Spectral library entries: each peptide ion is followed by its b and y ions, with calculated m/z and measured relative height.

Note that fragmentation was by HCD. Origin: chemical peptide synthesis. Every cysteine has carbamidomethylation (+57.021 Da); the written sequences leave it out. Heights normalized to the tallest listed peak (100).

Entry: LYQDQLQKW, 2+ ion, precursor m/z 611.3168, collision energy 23
<peaks>
945.4789,100 = y7;
333.1921,64 = y2;
817.4203,48 = y6;
277.1547,45 = b2;
889.4414,41 = b7;
473.2431,37 = y7 2+;
205.0972,34 = y1;
1017.5364,29 = b8;
554.7747,29 = y8 2+;
761.3828,25 = b6;
461.2507,19 = y3;
405.2133,19 = b3;
1108.5422,17 = y8;
574.3348,16 = y4;
648.2988,16 = b5;
702.3933,12 = y5;
520.2402,9 = b4;
509.2718,6 = b8 2+
</peaks>

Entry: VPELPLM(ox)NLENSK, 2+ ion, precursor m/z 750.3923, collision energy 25
<peaks>
700.8582,100 = y12 2+;
1061.5295,95 = y9;
439.2551,42 = b4;
326.1711,26 = b3;
531.2684,19 = y9 2+;
1174.6136,15 = y10;
587.8105,13 = y10 2+;
1303.6562,11 = y11;
197.1284,11 = b2;
348.1878,6 = y3;
704.3574,5 = y6;
851.3928,5 = y7;
1152.5969,4 = b10;
234.1448,3 = y2;
964.4768,3 = y8;
477.2303,3 = y4;
147.1128,3 = y1;
649.3920,3 = b6;
796.4274,3 = b7;
652.3317,2 = y11 2+;
1023.5543,2 = b9;
1266.6399,2 = b11;
1400.7090,1 = y12;
536.3079,1 = b5;
910.4703,1 = b8;
590.3144,1 = y5
</peaks>

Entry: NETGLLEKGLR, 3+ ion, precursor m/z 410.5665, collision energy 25
<peaks>
493.8033,100 = y9 2+;
443.2794,69 = y8 2+;
358.2267,43 = y6 2+;
345.2245,18 = y3;
558.3246,17 = y10 2+;
602.3621,14 = y5;
473.3195,13 = y4;
244.0928,11 = b2;
715.4461,11 = y6;
414.7687,11 = y7 2+;
301.6847,10 = y5 2+;
237.1634,5 = y4 2+;
175.1190,3 = y1;
885.5516,2 = y8;
528.2902,1 = b10 2+;
828.5302,1 = y7;
288.2030,1 = y2;
345.1405,1 = b3;
515.2460,1 = b5
</peaks>

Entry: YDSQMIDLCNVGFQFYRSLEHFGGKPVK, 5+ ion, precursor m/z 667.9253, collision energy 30
<peaks>
666.3513,100 = y17 3+;
737.3884,35 = y19 3+;
790.7319,24 = y20 3+;
625.2286,23 = b5;
699.3740,22 = y18 3+;
999.0233,19 = y17 2+;
853.3397,18 = b7;
279.0975,13 = b2;
494.1881,13 = b4;
647.3441,10 = y16 3+;
435.2532,10 = y8 2+;
147.1128,9 = y1;
585.3719,8 = y6;
828.4266,7 = y21 3+;
896.9783,7 = y15 2+;
343.2340,7 = y3;
832.9490,6 = y14 2+;
866.7689,6 = y22 3+;
966.4237,5 = b8;
738.3127,5 = b6;
598.3213,5 = y15 3+;
759.4148,4 = y13 2+;
869.4992,3 = y8;
1240.4973,3 = b10;
970.5125,3 = y16 2+;
366.1296,3 = b3;
1048.5575,3 = y18 2+;
904.4636,2 = y23 3+;
1185.5942,2 = y20 2+;
366.7238,2 = y7 2+;
499.7745,1 = y9 2+;
246.1812,1 = y2
</peaks>

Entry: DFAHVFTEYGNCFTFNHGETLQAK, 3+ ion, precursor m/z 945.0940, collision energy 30
<peaks>
471.1987,100 = b4;
570.2671,60 = b5;
746.4043,33 = y7;
1132.5074,30 = y19 2+;
717.3355,24 = b6;
943.9282,24 = y16 2+;
883.4632,24 = y8;
218.1499,23 = y2;
947.4258,22 = b8;
997.5061,21 = y9;
147.1128,18 = y1;
1245.6222,18 = y11;
346.2085,17 = y3;
1392.6907,15 = y12;
1058.9733,15 = y18 2+;
560.3402,15 = y5;
1144.5746,15 = y10;
1182.0417,14 = y20 2+;
263.1026,13 = b2;
442.2352,12 = y8 2+;
721.2957,7 = b12 2+;
1008.4495,6 = y17 2+;
818.3832,6 = b7;
1110.4891,6 = b9;
1187.9948,5 = b20 2+;
623.3148,5 = y11 2+
</peaks>

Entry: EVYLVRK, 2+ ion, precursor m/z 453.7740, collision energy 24
<peaks>
678.4297,100 = y5;
339.7185,51 = y5 2+;
515.3664,37 = y4;
402.2823,33 = y3;
229.1183,32 = b2;
147.1128,17 = y1;
303.2139,16 = y2;
389.2527,15 = y6 2+;
760.4352,7 = b6;
392.1816,7 = b3;
258.1868,3 = y4 2+
</peaks>

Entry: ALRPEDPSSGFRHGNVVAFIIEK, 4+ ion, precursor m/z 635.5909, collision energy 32
<peaks>
607.3115,100 = b17 3+;
682.3519,81 = b6;
720.4291,33 = y6;
541.2659,33 = b15 3+;
811.3951,22 = b15 2+;
837.4597,20 = y15 2+;
574.2886,18 = b16 3+;
860.9293,17 = b16 2+;
147.1128,17 = y1;
880.9758,14 = y16 2+;
389.2395,13 = y3;
819.4974,13 = y7;
649.3920,12 = y5;
620.0038,12 = y17 3+;
502.3235,9 = y4;
579.2829,8 = b11 2+;
793.9437,7 = y14 2+;
754.3737,7 = b14 2+;
945.9821,7 = b18 2+;
866.4366,7 = b8;
276.1554,7 = y2;
630.9905,6 = b18 3+;
910.4636,6 = b17 2+;
341.2296,6 = b3;
567.3250,6 = b5;
779.4046,5 = b7;
185.1284,5 = b2;
1019.5163,4 = b19 2+;
341.6796,4 = b6 2+;
691.8988,4 = y12 2+;
390.2060,4 = b7 2+
</peaks>

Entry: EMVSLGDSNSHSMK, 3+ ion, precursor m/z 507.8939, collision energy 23
<peaks>
581.7615,100 = y11 2+;
481.7035,77 = y9 2+;
631.2957,38 = y12 2+;
538.2455,33 = y10 2+;
261.0904,6 = b2;
962.3996,6 = y9;
395.6793,4 = y7 2+;
453.1927,3 = y8 2+;
790.3512,2 = y7;
696.8159,2 = y13 2+;
365.1853,1 = y3;
360.1588,1 = b3;
147.1128,1 = y1;
589.2762,1 = y5;
703.3192,1 = y6;
905.3782,1 = y8;
278.1533,1 = y2;
1075.4836,1 = y10;
295.1418,1 = y5 2+
</peaks>

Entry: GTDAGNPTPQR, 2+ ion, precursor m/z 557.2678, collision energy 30
<peaks>
598.3307,100 = y5;
769.3951,30 = y7;
400.2303,19 = y3;
274.1034,17 = b3;
840.4323,10 = y8;
712.3737,10 = y6;
299.6690,9 = y5 2+;
955.4592,9 = y9;
345.1405,8 = b4;
175.1190,8 = y1;
159.0764,5 = b2
</peaks>

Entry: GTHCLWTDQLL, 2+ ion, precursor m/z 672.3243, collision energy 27
<peaks>
1099.4625,100 = b9;
550.2349,50 = b9 2+;
245.1860,46 = y2;
606.7770,31 = b10 2+;
755.3293,29 = b6;
971.4040,27 = b8;
132.1019,23 = y1;
569.2501,17 = b5;
486.2056,16 = b8 2+;
856.3770,13 = b7;
593.2897,10 = y9 2+
</peaks>

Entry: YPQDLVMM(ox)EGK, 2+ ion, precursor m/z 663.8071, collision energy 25
<peaks>
582.2754,100 = y10 2+;
611.2527,17 = y5;
938.4322,16 = y8;
1066.4907,15 = y9;
710.3212,13 = y6;
261.1234,11 = b2;
823.4052,9 = y7;
504.2089,7 = b4;
204.1343,7 = y2;
533.7490,7 = y9 2+;
716.3614,6 = b6;
480.2122,6 = y4;
617.2930,5 = b5;
389.1819,4 = b3;
333.1768,3 = y3;
1163.5435,3 = y10;
1123.4799,3 = b9;
147.1128,2 = y1;
847.4019,2 = b7;
994.4373,1 = b8;
1180.5013,1 = b10;
412.2062,1 = y7 2+
</peaks>